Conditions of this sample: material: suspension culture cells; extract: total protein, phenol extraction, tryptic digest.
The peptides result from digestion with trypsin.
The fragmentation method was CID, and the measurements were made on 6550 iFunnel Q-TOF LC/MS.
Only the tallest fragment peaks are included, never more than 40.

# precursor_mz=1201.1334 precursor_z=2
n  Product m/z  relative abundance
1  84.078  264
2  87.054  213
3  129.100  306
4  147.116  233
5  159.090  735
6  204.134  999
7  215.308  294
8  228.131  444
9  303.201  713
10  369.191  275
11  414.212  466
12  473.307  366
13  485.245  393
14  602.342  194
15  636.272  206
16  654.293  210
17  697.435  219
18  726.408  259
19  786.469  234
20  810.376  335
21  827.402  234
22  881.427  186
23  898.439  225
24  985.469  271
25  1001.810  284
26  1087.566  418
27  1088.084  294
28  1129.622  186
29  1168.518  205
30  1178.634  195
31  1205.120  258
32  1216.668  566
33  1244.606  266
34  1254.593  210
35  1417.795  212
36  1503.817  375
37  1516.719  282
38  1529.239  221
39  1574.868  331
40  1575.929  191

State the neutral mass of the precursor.
Multiplying (m/z − 1.00728) by 2 gives a neutral mass of 2400.252 Da.

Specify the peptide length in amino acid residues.
Its length is 23 residues.

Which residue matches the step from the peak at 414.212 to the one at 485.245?
The spacing comes out at 71.033. That corresponds to alanine (A), residue mass 71.037.

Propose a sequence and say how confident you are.
* NIWANDLASSLSTLEALEGIVGK [confident]

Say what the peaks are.
204.134 [y2], 159.090 [imm(W)], 303.201 [y3], 1216.668 [y12], 414.212 [b3], 228.131 [b2], 1087.566 [y21++], 485.245 [b4], 1503.817 [y15], 473.307 [y5], 810.376 [b7-NH3], 1574.868 [y16], 985.469 [b9], 786.469 [y8], 827.402 [b7], 898.439 [b8], 87.054 [a1], 1254.593 [b12-H2O], 602.342 [y6]

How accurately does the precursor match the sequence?
The theoretical m/z is 1201.1341, which gives an error of -0.6 ppm.